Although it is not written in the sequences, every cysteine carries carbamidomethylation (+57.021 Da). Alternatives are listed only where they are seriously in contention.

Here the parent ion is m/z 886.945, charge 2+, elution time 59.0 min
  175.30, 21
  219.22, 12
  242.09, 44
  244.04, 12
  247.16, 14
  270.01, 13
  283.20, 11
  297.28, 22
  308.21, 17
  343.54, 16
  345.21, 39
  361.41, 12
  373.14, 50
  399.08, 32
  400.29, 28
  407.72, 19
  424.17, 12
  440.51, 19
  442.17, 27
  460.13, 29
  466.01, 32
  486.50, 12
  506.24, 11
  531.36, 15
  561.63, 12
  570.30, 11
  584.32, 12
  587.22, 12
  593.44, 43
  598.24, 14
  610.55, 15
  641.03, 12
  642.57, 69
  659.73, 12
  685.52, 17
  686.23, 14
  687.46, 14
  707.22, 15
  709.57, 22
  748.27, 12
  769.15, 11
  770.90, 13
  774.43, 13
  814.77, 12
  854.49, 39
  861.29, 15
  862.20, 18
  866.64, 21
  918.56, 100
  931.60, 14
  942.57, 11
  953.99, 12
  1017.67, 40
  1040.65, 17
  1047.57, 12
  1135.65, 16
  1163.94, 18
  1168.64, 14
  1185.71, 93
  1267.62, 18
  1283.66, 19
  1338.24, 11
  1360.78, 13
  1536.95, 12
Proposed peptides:
1) (carb)-TDLSQPAVGSAQAESIR: highly likely
Mods: carbamylation on the N-terminus
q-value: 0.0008
Peak annotations:
918.56 y9
1185.71 y12
373.14 b3
242.09 b2-18
593.44 y12^2
1017.67 y10
345.21 a3
460.13 b4 or y9^2
442.17 b4-18
175.30 y1
685.52 b6 or y6-18
861.29 y8
1168.64 y12-17
774.43 y7
570.30 b5-18

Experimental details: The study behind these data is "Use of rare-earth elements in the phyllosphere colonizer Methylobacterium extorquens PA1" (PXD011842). Taxon: Methylorubrum extorquens PA1. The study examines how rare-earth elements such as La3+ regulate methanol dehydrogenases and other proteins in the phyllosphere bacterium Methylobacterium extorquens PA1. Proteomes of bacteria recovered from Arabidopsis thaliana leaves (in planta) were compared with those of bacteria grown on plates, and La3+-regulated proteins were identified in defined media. Sample conditions: strain: PA1; material: bacterial cells. The enzyme used for digestion was trypsin. Acquired on Orbitrap Fusion with HCD. Fragment m/z values are accurate only to about 0.5.